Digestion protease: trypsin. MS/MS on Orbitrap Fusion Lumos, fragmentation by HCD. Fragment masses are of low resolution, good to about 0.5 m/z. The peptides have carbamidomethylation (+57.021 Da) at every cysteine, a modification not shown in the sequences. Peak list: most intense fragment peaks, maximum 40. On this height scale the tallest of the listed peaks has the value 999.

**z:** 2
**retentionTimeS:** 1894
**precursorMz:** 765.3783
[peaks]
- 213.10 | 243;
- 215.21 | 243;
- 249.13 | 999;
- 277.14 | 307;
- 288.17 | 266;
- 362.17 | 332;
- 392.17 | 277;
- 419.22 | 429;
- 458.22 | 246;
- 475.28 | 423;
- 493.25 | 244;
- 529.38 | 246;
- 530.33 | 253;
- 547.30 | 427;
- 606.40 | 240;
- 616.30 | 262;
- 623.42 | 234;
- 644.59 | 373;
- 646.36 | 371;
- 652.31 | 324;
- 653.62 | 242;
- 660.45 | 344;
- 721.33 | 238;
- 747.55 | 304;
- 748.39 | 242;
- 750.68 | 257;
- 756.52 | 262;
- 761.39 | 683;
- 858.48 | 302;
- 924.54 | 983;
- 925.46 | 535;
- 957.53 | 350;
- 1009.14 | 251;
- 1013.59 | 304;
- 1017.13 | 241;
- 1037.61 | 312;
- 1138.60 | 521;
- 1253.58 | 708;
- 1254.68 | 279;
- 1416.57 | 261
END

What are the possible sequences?
IYDTLYDVQTGNK
Posterior probability: 0.99

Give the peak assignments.
- y4, 419.22
- y5, 547.30
- y6, 646.36
- y7, 761.39
- y8, 924.54
- y9, 1037.61
- y10, 1138.60
- y11, 1253.58
- y12, 1416.57
- b2, 277.14
- b3, 392.17
- b4, 493.25
- b5, 606.40
- y5-NH3, 530.33
- b4-H2O, 475.28
- a2, 249.13
- p-H2O++, 756.52
- y8 isotope, 925.46
- y11 isotope, 1254.68

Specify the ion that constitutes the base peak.
The peak at m/z 249.13 is the ion a2, which here means the first 2 residues (IY), charge 1+, minus CO.